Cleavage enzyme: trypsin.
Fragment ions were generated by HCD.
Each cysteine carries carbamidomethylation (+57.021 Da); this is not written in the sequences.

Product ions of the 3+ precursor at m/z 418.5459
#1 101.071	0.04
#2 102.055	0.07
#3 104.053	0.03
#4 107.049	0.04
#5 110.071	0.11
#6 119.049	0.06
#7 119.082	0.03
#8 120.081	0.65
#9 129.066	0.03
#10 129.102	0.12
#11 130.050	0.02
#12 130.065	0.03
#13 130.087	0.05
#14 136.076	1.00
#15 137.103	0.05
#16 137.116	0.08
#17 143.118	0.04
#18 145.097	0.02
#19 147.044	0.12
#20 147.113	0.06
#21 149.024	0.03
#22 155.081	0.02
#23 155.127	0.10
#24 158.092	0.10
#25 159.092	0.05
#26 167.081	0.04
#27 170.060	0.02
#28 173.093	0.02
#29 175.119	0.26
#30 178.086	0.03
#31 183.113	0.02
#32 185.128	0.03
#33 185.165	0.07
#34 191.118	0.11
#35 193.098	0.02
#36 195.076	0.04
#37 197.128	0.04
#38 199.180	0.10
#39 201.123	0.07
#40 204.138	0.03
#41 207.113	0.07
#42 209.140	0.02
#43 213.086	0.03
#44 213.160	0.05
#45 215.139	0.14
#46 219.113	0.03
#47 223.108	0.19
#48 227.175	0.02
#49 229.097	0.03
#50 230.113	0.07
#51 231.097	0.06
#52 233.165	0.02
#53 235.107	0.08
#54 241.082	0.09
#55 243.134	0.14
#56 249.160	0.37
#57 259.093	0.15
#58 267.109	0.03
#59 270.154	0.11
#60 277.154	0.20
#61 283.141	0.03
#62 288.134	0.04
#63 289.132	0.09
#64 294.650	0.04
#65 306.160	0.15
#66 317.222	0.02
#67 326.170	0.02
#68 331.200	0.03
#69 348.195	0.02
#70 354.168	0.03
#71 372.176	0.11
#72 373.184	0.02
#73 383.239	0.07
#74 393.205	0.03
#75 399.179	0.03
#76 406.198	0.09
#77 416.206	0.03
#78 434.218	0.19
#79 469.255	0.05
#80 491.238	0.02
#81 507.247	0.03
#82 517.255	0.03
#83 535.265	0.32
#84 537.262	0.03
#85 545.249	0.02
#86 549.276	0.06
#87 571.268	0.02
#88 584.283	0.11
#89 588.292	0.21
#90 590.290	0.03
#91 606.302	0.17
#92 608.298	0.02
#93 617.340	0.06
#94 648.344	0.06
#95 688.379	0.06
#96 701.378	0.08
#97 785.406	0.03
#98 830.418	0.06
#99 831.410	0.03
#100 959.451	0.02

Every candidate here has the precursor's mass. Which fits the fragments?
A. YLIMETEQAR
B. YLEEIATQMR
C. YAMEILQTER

Choose B, YLEEIATQMR. Looking at matched b and y ions, we get 2 for A, 7 for B and 2 for C.

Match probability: 99%
Interpreted peaks:
* 101.07 = imm. Q
* 102.06 = imm. E
* 104.05 = imm. M
* 136.08 = imm. Y
* 145.10 = int AT-CO
* 155.08 = int AT-H2O
* 158.09 = y1-NH3
* 173.09 = int AT
* 175.12 = y1
* 185.13 = int IA
* 215.14 = int LE-CO
* 230.11 = int TQ
* 231.10 = int EE-CO
* 241.08 = int EE-H2O
* 243.13 = int LE
* 249.16 = a2
* 259.09 = int EE
* 277.15 = b2
* 289.13 = y2-NH3
* 294.65 = y5-H2O++
* 306.16 = y2
* 354.17 = int LEE-H2O
* 372.18 = int LEE
* 406.20 = b3
* 416.21 = y7-NH3++
* 434.22 = y3
* 517.26 = y4-H2O
* 535.27 = y4
* 537.26 = y9-NH3++
* 588.29 = y5-H2O
* 606.30 = y5
* 701.38 = y6-H2O
* 830.42 = y7-H2O
* 831.41 = y7-NH3